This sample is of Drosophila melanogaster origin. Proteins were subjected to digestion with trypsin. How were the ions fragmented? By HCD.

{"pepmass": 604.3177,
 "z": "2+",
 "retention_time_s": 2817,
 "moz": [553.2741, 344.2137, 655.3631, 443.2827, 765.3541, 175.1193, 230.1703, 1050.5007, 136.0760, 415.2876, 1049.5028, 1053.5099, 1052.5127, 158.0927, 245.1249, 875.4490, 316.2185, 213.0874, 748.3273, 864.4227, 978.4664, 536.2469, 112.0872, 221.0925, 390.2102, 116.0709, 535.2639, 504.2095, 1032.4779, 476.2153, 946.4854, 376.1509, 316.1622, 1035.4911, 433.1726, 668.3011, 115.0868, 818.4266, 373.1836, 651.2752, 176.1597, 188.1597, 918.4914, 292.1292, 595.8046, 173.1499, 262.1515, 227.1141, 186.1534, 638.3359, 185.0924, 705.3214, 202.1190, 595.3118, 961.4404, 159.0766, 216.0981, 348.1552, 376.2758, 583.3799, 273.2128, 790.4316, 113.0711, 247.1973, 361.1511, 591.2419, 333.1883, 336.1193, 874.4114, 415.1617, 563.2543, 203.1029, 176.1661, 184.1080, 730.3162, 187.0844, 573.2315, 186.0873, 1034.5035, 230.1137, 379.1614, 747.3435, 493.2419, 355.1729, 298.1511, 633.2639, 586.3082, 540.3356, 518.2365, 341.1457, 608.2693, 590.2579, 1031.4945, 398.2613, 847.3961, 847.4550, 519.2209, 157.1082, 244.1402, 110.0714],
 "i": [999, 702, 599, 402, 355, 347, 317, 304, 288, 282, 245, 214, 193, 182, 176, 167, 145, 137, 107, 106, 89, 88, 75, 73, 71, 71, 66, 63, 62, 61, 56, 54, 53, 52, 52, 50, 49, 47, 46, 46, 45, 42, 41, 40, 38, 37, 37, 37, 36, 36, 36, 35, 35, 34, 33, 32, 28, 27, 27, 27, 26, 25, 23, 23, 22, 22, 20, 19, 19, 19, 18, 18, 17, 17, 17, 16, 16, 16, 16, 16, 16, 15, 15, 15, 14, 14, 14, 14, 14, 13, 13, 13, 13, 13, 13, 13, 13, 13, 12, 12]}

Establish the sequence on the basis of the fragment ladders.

The precursor's neutral mass is 1206.621 Da, given m/z 604.3177 and charge 2+.

Series: y; read from: C-terminus; start: water plus a proton (19.018):
y1 175.1193: +156.1015 = R
y2 262.1515: +87.0322 = S
y3 333.1883: +71.0368 = A
y4 390.2102: +57.0219 = G
y5 553.2741: +163.0639 = Y
y6 668.3011: +115.0270 = D
y7 765.3541: +97.0530 = P
y8 864.4227: +99.0686 = V
From the final y ion to the full peptide (MH+): 343.21 = N with the terminal +229.16

Stepping through the b ions from the N-terminus, beginning from a proton (1.007):
b1 344.2137: +343.2064 = N with the terminal +229.16
b2 443.2827: +99.0690 = V
b3 540.3356: +97.0529 = P
b4 655.3631: +115.0275 = D
b5 818.4266: +163.0635 = Y
b6 875.4490: +57.0224 = G
b7 946.4854: +71.0364 = A
Between the last b ion and the whole peptide (MH+ - H2O): 243.13 = perhaps R + S (order unknown)

So the match is (tmt)-NVPDYGASR, and its mass works out to 1206.620 Da.

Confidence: confident, 99%
Peaks accounted for:
y5+ 553.2741
b1+ 344.2137
b4+ 655.3631
b2+ 443.2827
y7+ 765.3541
y1+ 175.1193
whole tag 230.1703
Y immonium 136.0760
a2+ 415.2876
y1-NH3+ 158.0927
y2-NH3+ 245.1249
b6+ 875.4490
a1+ 316.2185
int(PD) 213.0874
y7-NH3+ 748.3273
y8+ 864.4227
y5-NH3+ 536.2469
R-NH3 immonium 112.0872
int(YG) 221.0925
y4+ 390.2102
y5-H2O+ 535.2639
int(PDYGA) 504.2095
b7+ 946.4854
int(PDY) 376.1509
y3-NH3+ 316.1622
int(PDYG) 433.1726
y6+ 668.3011
b5+ 818.4266
y4-NH3+ 373.1836
y6-NH3+ 651.2752
a7+ 918.4914
int(YGA) 292.1292
parent-NH3++ 595.8046
y2+ 262.1515
b4-NH3+ 638.3359
int(PD-CO) 185.0924
parent-H2O++ 595.3118
int(AS) 159.0766
int(GAS) 216.0981
a5+ 790.4316
int(PDYGAS) 591.2419
y3+ 333.1883
int(DYG) 336.1193
int(YGAS) 379.1614
y7-H2O+ 747.3435
b3+ 540.3356
y8-NH3+ 847.3961
a6+ 847.4550
y1-H2O+ 157.1082
y2-H2O+ 244.1402